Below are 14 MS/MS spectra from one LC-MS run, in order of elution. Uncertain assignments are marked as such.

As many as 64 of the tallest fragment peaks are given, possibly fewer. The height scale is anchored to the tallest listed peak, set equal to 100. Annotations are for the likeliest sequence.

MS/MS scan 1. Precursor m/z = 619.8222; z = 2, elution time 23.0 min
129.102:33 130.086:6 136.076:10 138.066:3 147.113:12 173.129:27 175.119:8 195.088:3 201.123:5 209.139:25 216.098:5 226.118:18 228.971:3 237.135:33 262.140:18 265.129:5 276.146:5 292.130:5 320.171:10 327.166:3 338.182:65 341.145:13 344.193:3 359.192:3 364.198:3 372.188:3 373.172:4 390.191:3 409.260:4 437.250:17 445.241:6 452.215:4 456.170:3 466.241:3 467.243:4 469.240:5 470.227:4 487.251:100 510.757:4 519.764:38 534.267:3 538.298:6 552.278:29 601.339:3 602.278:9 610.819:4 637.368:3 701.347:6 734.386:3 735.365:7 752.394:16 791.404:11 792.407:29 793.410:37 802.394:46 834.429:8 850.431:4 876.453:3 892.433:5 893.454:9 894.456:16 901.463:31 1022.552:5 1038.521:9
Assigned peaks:
* 147.113 = y1
* 262.140 = y2
* 487.251 = y4
* 602.278 = y5
* 701.347 = y6
* 802.394 = y7
* 901.463 = y8
* 1038.521 = y9
* 519.764 = y9++
* 201.123 = b2
* 338.182 = b3
* 437.250 = b4
* 538.298 = b5
* 637.368 = b6
* 752.394 = b7
* 129.102 = y1-H2O
* 130.086 = y1-NH3
* 372.188 = y3-H2O
* 373.172 = y3-NH3
* 469.240 = y4-H2O
* 470.227 = y4-NH3
* 510.757 = y9-H2O++
* 320.171 = b3-H2O
* 734.386 = b7-H2O
* 173.129 = a2
* 610.819 = parent-H2O++
* 209.139 = int(VH-CO)
* 226.118 = int(PQ)
* 237.135 = int(VH)
* 341.145 = int(DPQ)
* 456.170 = int(DPQD)
ID: TVHVTVDPQDK [99%]
PTMs: none | Formula: C53H87N15O19 | Theoretical neutral mass: 1237.6303 Da
Apparently also in the isolation window: TNKTPLDQYR (2+, m/z 618.32): y1 175.119, b2 216.098, b3 344.193, b4 445.241, y3 466.241, y6 791.404

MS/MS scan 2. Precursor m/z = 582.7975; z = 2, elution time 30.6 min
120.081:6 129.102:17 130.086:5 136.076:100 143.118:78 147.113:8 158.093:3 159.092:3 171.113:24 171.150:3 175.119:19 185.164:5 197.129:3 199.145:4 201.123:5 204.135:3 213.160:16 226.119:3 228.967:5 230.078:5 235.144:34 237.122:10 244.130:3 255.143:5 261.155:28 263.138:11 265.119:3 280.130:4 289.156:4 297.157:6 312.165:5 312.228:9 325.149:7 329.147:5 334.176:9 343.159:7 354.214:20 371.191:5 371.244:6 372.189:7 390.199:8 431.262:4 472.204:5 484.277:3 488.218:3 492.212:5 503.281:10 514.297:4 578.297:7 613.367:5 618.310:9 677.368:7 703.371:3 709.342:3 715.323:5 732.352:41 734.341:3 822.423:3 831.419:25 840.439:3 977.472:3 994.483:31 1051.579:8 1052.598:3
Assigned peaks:
* 147.113 = y1
* 261.155 = y2
* 390.199 = y3
* 503.281 = y4
* 618.310 = y5
* 732.352 = y6
* 831.419 = y7
* 994.483 = y8
* 171.113 = b2
* 334.176 = b3
* 129.102 = y1-H2O
* 130.086 = y1-NH3
* 244.130 = y2-NH3
* 372.189 = y3-H2O
* 715.323 = y6-NH3
* 143.118 = a2
* 230.078 = int(ND)
* 235.144 = int(VY-CO)
* 263.138 = int(VY)
* 329.147 = int(VND)
* 343.159 = int(NDL)
* 472.204 = int(NDLE)
* 492.212 = int(YVND)
* 136.076 = Y immonium
ID: AVYVNDLENK [99%]
PTMs: none | Formula: C51H81N13O18 | Theoretical neutral mass: 1163.5823 Da

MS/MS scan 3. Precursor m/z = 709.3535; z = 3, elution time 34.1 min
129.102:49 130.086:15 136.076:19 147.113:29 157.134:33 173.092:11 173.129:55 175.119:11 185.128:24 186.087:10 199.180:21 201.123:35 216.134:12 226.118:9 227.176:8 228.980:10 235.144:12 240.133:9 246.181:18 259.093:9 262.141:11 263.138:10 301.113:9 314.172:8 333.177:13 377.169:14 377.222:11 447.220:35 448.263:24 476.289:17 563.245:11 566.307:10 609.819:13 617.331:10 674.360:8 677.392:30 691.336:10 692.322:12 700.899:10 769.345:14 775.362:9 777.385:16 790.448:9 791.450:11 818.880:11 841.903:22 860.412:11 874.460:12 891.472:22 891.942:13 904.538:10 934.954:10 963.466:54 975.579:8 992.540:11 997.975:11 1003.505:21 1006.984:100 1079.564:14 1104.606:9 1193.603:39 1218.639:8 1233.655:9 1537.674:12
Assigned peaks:
* 147.113 = y1
* 246.181 = y2
* 377.222 = y3
* 476.289 = y4
* 777.385 = y13++
* 841.903 = y14++
* 934.954 = y16++
* 963.466 = y17++
* 1006.984 = y18++
* 201.123 = b2
* 129.102 = y1-H2O
* 130.086 = y1-NH3
* 997.975 = y18-H2O++
* 240.133 = b3-H2O
* 173.129 = a2
ID: ISGSVEGERFDETKDVMVK [99%]
PTMs: none | Formula: C90H148N24O33S | Theoretical neutral mass: 2125.0361 Da

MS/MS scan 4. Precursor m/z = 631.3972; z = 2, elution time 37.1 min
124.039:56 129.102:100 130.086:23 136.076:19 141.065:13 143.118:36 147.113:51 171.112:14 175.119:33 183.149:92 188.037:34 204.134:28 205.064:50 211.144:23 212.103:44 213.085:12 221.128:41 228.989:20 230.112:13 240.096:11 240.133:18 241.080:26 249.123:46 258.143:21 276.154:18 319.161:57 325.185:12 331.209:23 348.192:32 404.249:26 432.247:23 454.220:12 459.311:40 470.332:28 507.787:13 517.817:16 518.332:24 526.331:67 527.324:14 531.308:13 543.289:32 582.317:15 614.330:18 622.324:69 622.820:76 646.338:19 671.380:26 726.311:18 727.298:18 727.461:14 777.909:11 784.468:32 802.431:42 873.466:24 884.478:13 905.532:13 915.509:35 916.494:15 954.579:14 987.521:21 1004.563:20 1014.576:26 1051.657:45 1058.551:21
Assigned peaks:
* 147.113 = y1
* 470.332 = y4
* 727.461 = y6
* 1051.657 = y9
* 526.331 = y9++
* 211.144 = b2
* 129.102 = y1-H2O
* 130.086 = y1-NH3
* 517.817 = y9-NH3++
* 183.149 = a2
ID: PIPNLEKPIIK [90%]
PTMs: none | Formula: C60H104N14O15 | Theoretical neutral mass: 1260.7806 Da
Apparently also in the isolation window: TFVMIKPDGVR (2+, m/z 631.85): y1 175.119, b2 249.123, y3 331.209, b3 348.192, y5 543.289, y6 671.380, y7 784.468, y8 915.509, y9 1014.576

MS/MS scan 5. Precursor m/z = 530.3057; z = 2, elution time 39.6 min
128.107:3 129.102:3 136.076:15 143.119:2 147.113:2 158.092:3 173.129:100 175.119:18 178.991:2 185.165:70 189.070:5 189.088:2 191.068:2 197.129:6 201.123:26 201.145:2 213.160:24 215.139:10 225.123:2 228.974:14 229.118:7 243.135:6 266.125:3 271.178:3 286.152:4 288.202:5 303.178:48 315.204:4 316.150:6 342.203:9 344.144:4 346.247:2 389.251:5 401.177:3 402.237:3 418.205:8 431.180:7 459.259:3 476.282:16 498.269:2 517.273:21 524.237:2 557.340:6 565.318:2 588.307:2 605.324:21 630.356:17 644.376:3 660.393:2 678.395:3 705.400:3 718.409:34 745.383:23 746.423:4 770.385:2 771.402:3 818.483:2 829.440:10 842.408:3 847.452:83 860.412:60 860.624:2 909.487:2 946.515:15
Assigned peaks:
* 175.119 = y1
* 288.202 = y2
* 389.251 = y3
* 476.282 = y4
* 605.324 = y5
* 718.409 = y6
* 847.452 = y7
* 946.515 = y8
* 213.160 = b2
* 342.203 = b3
* 158.092 = y1-NH3
* 271.178 = y2-NH3
* 459.259 = y4-NH3
* 829.440 = y7-H2O
* 185.165 = a2
* 189.088 = int(ST)
* 197.129 = int(TI-H2O)
* 201.123 = int(VE-CO)
* 215.139 = int(TI)
* 225.123 = int(EL-H2O)
* 229.118 = int(VE)
* 243.135 = int(EL)
ID: LVELESTIR [99%]
PTMs: none | Formula: C46H82N12O16 | Theoretical neutral mass: 1058.5972 Da

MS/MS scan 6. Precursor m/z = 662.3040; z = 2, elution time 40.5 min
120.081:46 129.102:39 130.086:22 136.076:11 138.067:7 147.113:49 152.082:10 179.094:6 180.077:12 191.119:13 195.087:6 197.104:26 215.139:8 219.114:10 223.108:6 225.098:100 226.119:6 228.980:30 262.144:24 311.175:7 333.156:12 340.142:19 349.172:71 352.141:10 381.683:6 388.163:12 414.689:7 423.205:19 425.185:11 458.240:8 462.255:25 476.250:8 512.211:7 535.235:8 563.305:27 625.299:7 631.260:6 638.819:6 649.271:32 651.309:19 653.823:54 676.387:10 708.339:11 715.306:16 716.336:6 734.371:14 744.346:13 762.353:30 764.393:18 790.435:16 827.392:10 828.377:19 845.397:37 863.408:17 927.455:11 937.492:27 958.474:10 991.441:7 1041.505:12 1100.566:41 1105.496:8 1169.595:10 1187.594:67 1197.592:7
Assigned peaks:
* 423.205 = y3
* 715.306 = y5
* 828.377 = y6
* 991.441 = y7
* 1105.496 = y8
* 219.114 = b2
* 333.156 = b3
* 651.309 = y5-CH4SO
* 764.393 = y6-CH4SO
* 927.455 = y7-CH4SO
* 1041.505 = y8-CH4SO
* 191.119 = a2
* 120.081 = F immonium
* 136.076 = Y immonium
ID: FANYLYEM(ox)TR [90%]
PTMs: oxidation on M8 | Formula: C60H86N14O18S | Theoretical neutral mass: 1322.5965 Da

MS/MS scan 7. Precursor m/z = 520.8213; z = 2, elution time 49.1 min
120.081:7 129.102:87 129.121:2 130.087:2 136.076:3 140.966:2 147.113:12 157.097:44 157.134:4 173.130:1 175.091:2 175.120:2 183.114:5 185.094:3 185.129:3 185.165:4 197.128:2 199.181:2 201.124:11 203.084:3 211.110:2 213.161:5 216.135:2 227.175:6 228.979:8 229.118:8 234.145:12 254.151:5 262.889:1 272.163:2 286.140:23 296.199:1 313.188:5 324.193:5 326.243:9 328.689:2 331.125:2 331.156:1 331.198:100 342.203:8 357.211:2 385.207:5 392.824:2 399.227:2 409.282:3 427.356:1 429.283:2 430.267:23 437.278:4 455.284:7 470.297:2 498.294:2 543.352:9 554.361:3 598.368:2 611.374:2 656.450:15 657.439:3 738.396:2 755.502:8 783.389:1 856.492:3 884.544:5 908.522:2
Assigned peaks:
* 147.113 = y1
* 234.145 = y2
* 331.198 = y3
* 430.267 = y4
* 543.352 = y5
* 755.502 = y7
* 884.544 = y8
* 157.097 = b2
* 286.140 = b3
* 385.207 = b4
* 498.294 = b5
* 611.374 = b6
* 130.087 = y1-NH3
* 216.135 = y2-H2O
* 313.188 = y3-H2O
* 129.102 = a2
* 357.211 = a4
* 470.297 = a5
* 185.094 = int(PS)
* 185.165 = int(VL-CO)
* 197.128 = int(VP)
* 199.181 = int(LL-CO)
* 201.124 = int(VE-CO)
* 211.110 = int(VE-H2O)
* 213.161 = int(VL)
* 227.175 = int(LL)
* 229.118 = int(VE)
* 324.193 = int(EVL-H2O)
* 326.243 = int(VLL)
* 342.203 = int(EVL)
* 455.284 = int(EVLL)
ID: GVEVLLVPSK [99%]
PTMs: none | Formula: C48H85N11O14 | Theoretical neutral mass: 1039.6277 Da

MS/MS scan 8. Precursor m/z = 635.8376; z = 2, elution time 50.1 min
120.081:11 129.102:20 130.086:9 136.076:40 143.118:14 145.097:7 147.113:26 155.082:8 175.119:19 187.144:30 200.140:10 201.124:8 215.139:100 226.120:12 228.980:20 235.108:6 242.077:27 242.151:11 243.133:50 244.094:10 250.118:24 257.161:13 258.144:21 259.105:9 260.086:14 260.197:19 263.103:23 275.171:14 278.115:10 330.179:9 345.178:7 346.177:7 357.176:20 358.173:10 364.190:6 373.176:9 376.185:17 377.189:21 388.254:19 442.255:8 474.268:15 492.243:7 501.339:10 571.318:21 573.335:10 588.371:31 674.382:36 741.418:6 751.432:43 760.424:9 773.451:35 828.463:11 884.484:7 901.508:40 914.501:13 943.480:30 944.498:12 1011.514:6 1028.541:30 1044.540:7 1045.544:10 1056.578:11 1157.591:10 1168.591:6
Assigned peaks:
* 147.113 = y1
* 275.171 = y2
* 388.254 = y3
* 501.339 = y4
* 588.371 = y5
* 751.432 = y6
* 914.501 = y7
* 1028.541 = y8
* 1157.591 = y9
* 243.133 = b2
* 357.176 = b3
* 129.102 = y1-H2O
* 130.086 = y1-NH3
* 257.161 = y2-H2O
* 258.144 = y2-NH3
* 1011.514 = y8-NH3
* 215.139 = a2
* 136.076 = Y immonium
ID: LENYYSLLQK [99%]
PTMs: none | Formula: C59H91N13O18 | Theoretical neutral mass: 1269.6605 Da

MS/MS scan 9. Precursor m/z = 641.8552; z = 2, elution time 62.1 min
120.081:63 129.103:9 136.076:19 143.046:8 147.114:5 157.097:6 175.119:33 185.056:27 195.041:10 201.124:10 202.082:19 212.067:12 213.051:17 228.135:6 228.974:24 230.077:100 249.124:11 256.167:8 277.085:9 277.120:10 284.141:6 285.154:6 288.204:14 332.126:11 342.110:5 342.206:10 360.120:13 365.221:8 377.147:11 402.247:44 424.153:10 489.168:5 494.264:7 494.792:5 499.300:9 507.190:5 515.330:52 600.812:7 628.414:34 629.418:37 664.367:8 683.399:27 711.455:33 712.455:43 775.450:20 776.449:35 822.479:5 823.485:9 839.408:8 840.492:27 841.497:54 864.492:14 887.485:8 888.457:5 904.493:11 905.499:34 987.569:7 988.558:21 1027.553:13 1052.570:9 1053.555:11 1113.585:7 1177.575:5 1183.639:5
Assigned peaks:
* 147.114 = y1
* 365.221 = y3
* 494.264 = y4
* 664.367 = y6
* 864.492 = y8
* 1027.553 = y9
* 1183.639 = y11
* 157.097 = b2
* 256.167 = b3
* 201.124 = y2-NH3
* 129.103 = a2
* 120.081 = F immonium
* 136.076 = Y immonium
ID: VGVYSLAVEFAK [99%]
PTMs: none | Formula: C61H95N13O17 | Theoretical neutral mass: 1281.6969 Da
Apparently also in the isolation window: DNFEM(ox)IINLR (2+, m/z 640.82): y1 175.119, b2 230.077, y2 288.204, b3 377.147, y3 402.247, y4 515.330, y6 775.450, y7 904.493

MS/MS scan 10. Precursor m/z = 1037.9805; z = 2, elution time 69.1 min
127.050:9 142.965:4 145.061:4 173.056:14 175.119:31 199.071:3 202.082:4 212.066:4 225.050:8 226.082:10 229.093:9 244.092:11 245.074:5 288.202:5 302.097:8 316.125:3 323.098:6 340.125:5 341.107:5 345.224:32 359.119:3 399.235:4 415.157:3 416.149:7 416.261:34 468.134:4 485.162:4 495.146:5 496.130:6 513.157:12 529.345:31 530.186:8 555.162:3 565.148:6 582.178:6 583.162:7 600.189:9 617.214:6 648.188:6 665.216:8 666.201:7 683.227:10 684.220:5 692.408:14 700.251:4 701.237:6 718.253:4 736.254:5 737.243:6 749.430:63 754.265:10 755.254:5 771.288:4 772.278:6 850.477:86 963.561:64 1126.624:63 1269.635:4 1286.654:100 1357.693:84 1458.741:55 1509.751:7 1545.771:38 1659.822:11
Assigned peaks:
* 175.119 = y1
* 288.202 = y2
* 345.224 = y3
* 416.261 = y4
* 529.345 = y5
* 692.408 = y6
* 749.430 = y7
* 850.477 = y8
* 963.561 = y9
* 1126.624 = y10
* 1286.654 = y11
* 1357.693 = y12
* 1458.741 = y13
* 1545.771 = y14
* 1659.822 = y15
* 173.056 = b2
* 302.097 = b3
* 530.186 = b5
* 617.214 = b6
* 399.235 = y4-NH3
* 1269.635 = y11-NH3
* 513.157 = b5-NH3
* 600.189 = b6-NH3
* 700.251 = b7-H2O
* 701.237 = b7-NH3
* 771.288 = b8-H2O
* 772.278 = b8-NH3
* 145.061 = a2
* 202.082 = int(NS)
* 226.082 = int(EN-H2O)
* 229.093 = int(NN)
* 244.092 = int(EN)
* 245.074 = int(DE)
* 316.125 = int(NNS)
* 341.107 = int(DEN-H2O)
* 359.119 = int(DEN)
ID: GDENNSTAC(cam)YLTGYLAGLR [99%]
PTMs: carbamidomethylation on C9 | Formula: C87H135N25O32S | Theoretical neutral mass: 2073.9426 Da

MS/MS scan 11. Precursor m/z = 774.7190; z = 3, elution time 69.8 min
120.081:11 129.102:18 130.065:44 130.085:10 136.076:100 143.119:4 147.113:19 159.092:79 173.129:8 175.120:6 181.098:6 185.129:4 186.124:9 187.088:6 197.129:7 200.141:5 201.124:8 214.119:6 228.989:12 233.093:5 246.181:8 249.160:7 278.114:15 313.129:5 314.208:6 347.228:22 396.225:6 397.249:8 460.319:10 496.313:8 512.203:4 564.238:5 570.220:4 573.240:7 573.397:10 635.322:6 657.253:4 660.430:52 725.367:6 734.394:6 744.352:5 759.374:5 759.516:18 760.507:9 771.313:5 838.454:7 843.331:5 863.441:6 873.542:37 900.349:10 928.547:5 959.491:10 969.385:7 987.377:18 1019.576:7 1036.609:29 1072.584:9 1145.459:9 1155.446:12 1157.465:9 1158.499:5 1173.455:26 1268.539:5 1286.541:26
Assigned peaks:
* 147.113 = y1
* 246.181 = y2
* 347.228 = y3
* 460.319 = y4
* 573.397 = y5
* 660.430 = y6
* 873.542 = y8
* 1036.609 = y9
* 771.313 = b7
* 900.349 = b8
* 987.377 = b9
* 1173.455 = b10
* 1286.541 = b11
* 129.102 = y1-H2O
* 130.085 = y1-NH3
* 1019.576 = y9-NH3
* 313.129 = b3-H2O
* 1155.446 = b10-H2O
* 1268.539 = b11-H2O
* 1145.459 = a10
* 173.129 = int(SL-CO)
* 186.124 = int(NV-CO)
* 201.124 = int(SL)
* 214.119 = int(NV)
* 278.114 = int(YN)
* 314.208 = int(SLL)
* 136.076 = Y immonium
* 159.092 = W immonium
ID: GSWTSDHESWIYNVSLLTVK [99%]
PTMs: none | Formula: C106H156N26O33 | Theoretical neutral mass: 2321.1328 Da

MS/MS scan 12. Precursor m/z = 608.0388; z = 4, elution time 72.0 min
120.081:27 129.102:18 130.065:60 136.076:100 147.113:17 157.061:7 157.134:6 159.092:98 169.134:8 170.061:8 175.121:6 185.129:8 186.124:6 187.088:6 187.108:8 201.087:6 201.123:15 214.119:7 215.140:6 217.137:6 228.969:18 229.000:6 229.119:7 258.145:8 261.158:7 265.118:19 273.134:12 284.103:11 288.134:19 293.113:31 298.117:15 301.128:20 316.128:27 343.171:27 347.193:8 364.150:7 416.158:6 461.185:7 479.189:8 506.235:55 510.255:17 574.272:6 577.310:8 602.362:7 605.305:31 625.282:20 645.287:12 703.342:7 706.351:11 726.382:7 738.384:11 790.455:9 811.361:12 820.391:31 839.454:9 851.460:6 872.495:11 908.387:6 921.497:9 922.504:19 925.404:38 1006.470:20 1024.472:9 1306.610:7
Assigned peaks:
* 147.113 = y1
* 347.193 = y3
* 510.255 = y4
* 625.282 = y5
* 811.361 = y6
* 925.404 = y7
* 1024.472 = y8
* 343.171 = b3
* 506.235 = b4
* 605.305 = b5
* 706.351 = b6
* 820.391 = b7
* 1006.470 = b8
* 703.342 = b11++
* 129.102 = y1-H2O
* 258.145 = y2-H2O
* 645.287 = b10-NH3++
* 577.310 = a5
* 186.124 = int(NV-CO)
* 201.087 = int(AE)
* 201.123 = int(VT)
* 214.119 = int(NV)
* 273.134 = int(NW-CO)
* 301.128 = int(NW)
* 364.150 = int(YAE)
* 416.158 = int(NWD)
* 136.076 = Y immonium
* 159.092 = W immonium
ID: RADYVTNWWNVVNWDYAEK [99%]
PTMs: none | Formula: C113H153N29O32 | Theoretical neutral mass: 2428.1236 Da

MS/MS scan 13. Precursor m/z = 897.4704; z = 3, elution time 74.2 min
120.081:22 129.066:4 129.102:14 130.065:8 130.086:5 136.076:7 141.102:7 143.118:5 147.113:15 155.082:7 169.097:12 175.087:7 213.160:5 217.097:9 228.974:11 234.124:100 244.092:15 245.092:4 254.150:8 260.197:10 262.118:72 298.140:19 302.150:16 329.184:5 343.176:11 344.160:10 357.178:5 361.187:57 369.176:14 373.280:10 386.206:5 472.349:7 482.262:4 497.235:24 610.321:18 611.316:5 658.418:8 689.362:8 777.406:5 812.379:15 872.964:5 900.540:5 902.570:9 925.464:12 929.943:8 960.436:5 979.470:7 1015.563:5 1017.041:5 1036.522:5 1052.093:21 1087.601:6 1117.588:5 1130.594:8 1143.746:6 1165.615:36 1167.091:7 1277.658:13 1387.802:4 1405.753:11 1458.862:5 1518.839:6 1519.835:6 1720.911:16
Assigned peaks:
* 147.113 = y1
* 260.197 = y2
* 373.280 = y3
* 472.349 = y4
* 658.418 = y6
* 900.540 = y8
* 1015.563 = y9
* 1130.594 = y10
* 1277.658 = y11
* 1405.753 = y12
* 1518.839 = y13
* 1720.911 = y15
* 1017.041 = y18++
* 1165.615 = y21++
* 777.406 = y21+++
* 262.118 = b2
* 361.187 = b3
* 129.102 = y1-H2O
* 130.086 = y1-NH3
* 245.092 = b2-NH3
* 343.176 = b3-H2O
* 344.160 = b3-NH3
* 234.124 = a2
* 141.102 = int(PA-CO)
* 169.097 = int(PA)
* 213.160 = int(VL)
* 298.140 = int(PAE)
* 329.184 = int(QIS)
* 369.176 = int(PAEA)
* 497.235 = int(PAEAQ)
* 610.321 = int(PAEAQI)
* 120.081 = F immonium
* 1519.835 = y13 M+1
ID: NFVPAEAQISDIKFDDELGEVLIK [99%]
PTMs: none | Formula: C122H192N28O40 | Theoretical neutral mass: 2689.3851 Da

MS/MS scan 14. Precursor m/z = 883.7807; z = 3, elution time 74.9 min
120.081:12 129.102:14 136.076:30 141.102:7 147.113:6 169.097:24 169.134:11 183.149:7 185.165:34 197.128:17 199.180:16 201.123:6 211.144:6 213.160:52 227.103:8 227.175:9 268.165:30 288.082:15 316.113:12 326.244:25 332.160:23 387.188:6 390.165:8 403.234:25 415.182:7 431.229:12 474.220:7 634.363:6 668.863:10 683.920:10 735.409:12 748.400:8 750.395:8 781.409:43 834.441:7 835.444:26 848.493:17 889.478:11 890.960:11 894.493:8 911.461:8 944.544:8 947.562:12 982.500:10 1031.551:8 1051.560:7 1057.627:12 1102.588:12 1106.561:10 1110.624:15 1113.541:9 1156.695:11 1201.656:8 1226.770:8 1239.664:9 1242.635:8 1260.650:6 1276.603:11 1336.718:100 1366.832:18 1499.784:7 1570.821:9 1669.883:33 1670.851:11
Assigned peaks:
* 147.113 = y1
* 748.400 = y6
* 911.461 = y7
* 982.500 = y8
* 1113.541 = y9
* 1276.603 = y10
* 1260.650 = b11
* 129.102 = y1-H2O
* 1242.635 = b11-H2O
* 136.076 = Y immonium
ID: KWIIESLSDSTIYMAYYTLSHK [70%]; or KWIIESLSDSTIYMAYYTISHK [20%]

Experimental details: Sample details: organism: Metallosphaera javensis; material: whole cells; treatment: none (host monoculture). enzyme=trypsin. Fragmentation: HCD; instrument: Orbitrap Exploris 480.